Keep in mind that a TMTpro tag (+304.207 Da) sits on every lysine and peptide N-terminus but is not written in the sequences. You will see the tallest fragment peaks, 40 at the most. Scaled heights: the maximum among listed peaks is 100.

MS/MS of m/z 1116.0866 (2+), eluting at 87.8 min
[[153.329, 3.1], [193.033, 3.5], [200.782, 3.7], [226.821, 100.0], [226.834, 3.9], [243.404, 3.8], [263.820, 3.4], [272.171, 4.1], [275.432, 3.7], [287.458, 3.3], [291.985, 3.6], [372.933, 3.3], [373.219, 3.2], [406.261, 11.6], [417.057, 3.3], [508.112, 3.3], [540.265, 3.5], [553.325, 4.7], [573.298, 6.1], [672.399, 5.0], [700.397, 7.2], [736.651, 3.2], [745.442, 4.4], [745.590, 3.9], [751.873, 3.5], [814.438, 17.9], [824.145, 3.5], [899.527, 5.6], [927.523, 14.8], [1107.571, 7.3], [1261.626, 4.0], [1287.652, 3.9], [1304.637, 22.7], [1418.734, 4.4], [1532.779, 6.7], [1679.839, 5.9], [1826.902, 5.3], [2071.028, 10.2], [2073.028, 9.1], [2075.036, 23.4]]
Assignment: TFFNLPTYLQEEATPR, probability 0.99
Modified residues: only the fixed ones; Precursor mass error: -0.4 ppm; Bonds covered: 8 of 15; Protein: Ribosomal protein uS12 methylthiotransferase RimO (rimO, Q6MGT1); Order not fixed by the main ion series: P6-E11, E12-A13, P15-R16
Identified fragments: 1304.637 [y11]; 814.438 [b4]; 927.523 [b5]; 406.261 [b1]; 1107.571 [precursor-17^2+]; 700.397 [b3]; 573.298 [y5]; 899.527 [a5]; 672.399 [a3]; 553.325 [b2]; 272.171 [y2]; 373.219 [y3]

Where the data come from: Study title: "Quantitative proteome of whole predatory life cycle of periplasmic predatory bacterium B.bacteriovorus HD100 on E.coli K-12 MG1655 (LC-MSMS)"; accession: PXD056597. The sample analysed here came from Bdellovibrio bacteriovorus HD100. Sample conditions: strain: HD100 and K-12 MG1655; material: cell pellet; genotype: wild type; medium: Ca/HEPES buffer. Proteolysis: trypsin. Data acquired on Orbitrap Fusion Lumos.